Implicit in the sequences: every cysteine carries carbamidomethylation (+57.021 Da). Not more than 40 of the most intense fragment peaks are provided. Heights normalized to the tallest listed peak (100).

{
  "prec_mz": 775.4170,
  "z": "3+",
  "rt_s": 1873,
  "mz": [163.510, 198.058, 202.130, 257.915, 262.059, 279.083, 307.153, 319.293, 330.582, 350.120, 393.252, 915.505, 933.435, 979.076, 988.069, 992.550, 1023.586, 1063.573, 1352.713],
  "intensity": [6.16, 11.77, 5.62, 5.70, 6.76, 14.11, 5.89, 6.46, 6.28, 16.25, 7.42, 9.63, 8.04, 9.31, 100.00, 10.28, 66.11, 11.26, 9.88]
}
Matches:
#1 MM(ox)APILDEIAEDKKGHLVIGK, 0.30
#2 M(ox)MAPILDEIAEDKKGHLVIGK, 0.25
Marked peaks under the best match: 279.083 is b2, 350.120 is b3, 979.076 is y18-H2O 2+, 988.069 is y18 2+, 1023.586 is y19 2+

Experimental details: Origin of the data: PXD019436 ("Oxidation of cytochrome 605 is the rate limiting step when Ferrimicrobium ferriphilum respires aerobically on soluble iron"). Sample species: Ferrimicrobium acidiphilum DSM 19497. Proteins were proteolysed with trypsin. Which instrument and fragmentation? Orbitrap Fusion and HCD.